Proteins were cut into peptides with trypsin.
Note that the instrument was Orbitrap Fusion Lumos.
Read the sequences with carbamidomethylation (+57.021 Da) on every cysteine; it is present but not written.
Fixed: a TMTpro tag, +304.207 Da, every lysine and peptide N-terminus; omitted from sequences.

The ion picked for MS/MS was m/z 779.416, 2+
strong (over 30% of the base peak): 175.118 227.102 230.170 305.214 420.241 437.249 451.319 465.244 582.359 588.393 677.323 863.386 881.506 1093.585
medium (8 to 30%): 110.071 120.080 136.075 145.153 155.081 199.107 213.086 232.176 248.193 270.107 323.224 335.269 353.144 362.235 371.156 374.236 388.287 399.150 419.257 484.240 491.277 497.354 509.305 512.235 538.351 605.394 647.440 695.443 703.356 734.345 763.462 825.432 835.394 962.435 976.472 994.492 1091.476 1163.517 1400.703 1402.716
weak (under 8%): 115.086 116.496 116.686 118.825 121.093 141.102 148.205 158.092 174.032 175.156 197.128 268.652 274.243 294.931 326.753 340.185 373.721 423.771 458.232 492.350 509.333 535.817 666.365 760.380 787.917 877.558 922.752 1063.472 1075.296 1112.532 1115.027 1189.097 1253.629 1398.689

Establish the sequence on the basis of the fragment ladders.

The precursor at m/z 779.416, charge 2+, has a neutral mass of 1556.817 Da.

y-ion ladder, read starting at the C-terminus, from H2O plus a proton (19.018):
y1 451.319: +432.301 = K(+304.21)
y2 582.359: +131.040 = M
y3 695.443: +113.084 = L/I
y(n) 881.506: +186.063 = a gap consistent with W, or A + D, or E + G
y(n) 1093.585: +212.079 = a gap consistent with D + P
Intact peptide (MH+) less the final y ion: 464.24 = C(+57.02) with the terminal +304.21

Series: b; read from: N-terminus; start: a proton (1.007):
b1 465.244: +464.237 = C(+57.02) with the terminal +304.21
b3 677.323: +212.079 = a gap consistent with D + P
b4 734.345: +57.022 = G
b5 863.386: +129.041 = E
b6 976.472: +113.086 = L/I
Step from the final b ion to the whole peptide (MH+ - H2O): 563.34 = a gap consistent with K(+304.21) + M

What the steps support is C[212.079 Da]GELMK; they leave the rest open. I and L are not distinguished.

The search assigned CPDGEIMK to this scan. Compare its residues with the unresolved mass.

Gap 212.079 -> PD (212.080)
Peptide mass: 1556.819 Da (calculated).

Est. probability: 99%
Identified fragments: 451.319 y1; 465.244 b1; 305.214 tag ion; 437.249 a1; 582.359 y2; 863.386 b5; 677.323 b3; 1093.585 y7; 881.506 y5; 399.150 internal-PDGE; 695.443 y3; 835.394 a5; 976.472 b6; 270.107 internal-PDG; 734.345 b4; 512.235 internal-PDGEI